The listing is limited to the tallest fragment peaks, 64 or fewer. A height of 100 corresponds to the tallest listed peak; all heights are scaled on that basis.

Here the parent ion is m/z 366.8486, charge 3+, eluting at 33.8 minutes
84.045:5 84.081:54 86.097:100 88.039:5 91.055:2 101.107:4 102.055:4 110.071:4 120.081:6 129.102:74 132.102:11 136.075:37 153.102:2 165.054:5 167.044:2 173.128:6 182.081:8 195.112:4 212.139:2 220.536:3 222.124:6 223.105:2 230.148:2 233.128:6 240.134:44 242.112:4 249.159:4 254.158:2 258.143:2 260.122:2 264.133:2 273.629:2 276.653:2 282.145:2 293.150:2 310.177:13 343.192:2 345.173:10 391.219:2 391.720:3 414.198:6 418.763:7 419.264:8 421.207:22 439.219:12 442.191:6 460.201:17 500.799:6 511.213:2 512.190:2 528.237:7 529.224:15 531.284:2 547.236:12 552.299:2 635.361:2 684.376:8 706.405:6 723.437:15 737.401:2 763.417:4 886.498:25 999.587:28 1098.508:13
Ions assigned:
182.081 → y1
310.177 → y2
439.219 → y3
552.299 → y4
276.653 → y4++
230.148 → b2
345.173 → b3
460.201 → b4
547.236 → b5
293.150 → y2-NH3
421.207 → y3-H2O
212.139 → b2-H2O
442.191 → b4-H2O
529.224 → b5-H2O
101.107 → a1
84.045 → E-H2O immonium
84.081 → K-NH3 immonium
86.097 → L/I immonium
88.039 → D immonium
102.055 → E immonium
136.075 → Y immonium
Rank 1: KTDDSLEKY (confidence 0.99)
PTMs: none
Error: -0.1 ppm
Taxon: Homo sapiens
Measured neutral mass: 1097.524 Da
Order taken from the database: K1-T2

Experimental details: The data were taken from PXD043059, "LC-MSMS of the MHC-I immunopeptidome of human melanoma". Source organism: Homo sapiens. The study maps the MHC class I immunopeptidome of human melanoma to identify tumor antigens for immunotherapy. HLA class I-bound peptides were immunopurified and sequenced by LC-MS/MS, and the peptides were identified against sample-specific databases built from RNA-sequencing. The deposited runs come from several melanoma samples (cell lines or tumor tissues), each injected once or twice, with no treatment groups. Conditions of this sample: extract: MHC class I immunoprecipitated peptides. The peptides were not produced by a protease digestion step. The instrument in this experiment was orbitrap.